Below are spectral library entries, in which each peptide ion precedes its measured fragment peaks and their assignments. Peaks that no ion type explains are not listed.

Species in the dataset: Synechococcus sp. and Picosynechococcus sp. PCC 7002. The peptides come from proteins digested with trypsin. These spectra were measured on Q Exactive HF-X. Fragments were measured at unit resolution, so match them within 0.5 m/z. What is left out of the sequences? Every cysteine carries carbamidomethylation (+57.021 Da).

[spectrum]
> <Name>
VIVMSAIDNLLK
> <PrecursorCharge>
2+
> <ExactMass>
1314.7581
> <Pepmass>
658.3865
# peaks
185.1/59 a(2)
213.2/162 b(2)
260.3/93 y(2)
312.2/272 b(3)
373.5/62 y(3)
443.4/99 b(4)
487.3/230 y(4)
512.4/82 b(5)-18
530.4/70 b(5)
543.4/138 y(10)-18^2
552.4/275 y(10)^2
583.2/154 b(6)-18
601.4/354 b(6)
602.4/412 y(5)
649.7/369 precursor-18^2
696.3/61 b(7)-18
714.4/334 b(7)
715.5/641 y(6)
786.5/444 y(7)
829.4/107 b(8)
873.5/938 y(8)
874.5/78 y(8) isotope
1004.5/684 y(9)
1005.6/71 y(9) isotope
1103.5/999 y(10)
1104.6/81 y(10) isotope
1169.7/342 b(11)
Confidence: 99%

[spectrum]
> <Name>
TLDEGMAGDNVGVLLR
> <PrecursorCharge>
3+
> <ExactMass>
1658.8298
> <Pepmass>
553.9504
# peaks
175.1/137 y(1)
187.2/300 a(2)
215.1/248 b(2)
270.2/126 y(2)-18
288.3/335 y(2)
384.5/143 y(3)-17
401.4/999 y(3)
402.5/108 y(3) isotope
472.0/178 y(9)^2
507.2/289 y(10)^2
543.5/383 b(11)-18^2
580.9/353 b(12)^2
630.5/639 b(13)^2
647.4/357 b(6)
686.7/384 b(14)^2
718.4/186 b(7)
723.4/215 y(14)^2
743.4/286 b(15)^2
1160.3/142 b(12)
Confidence: 99%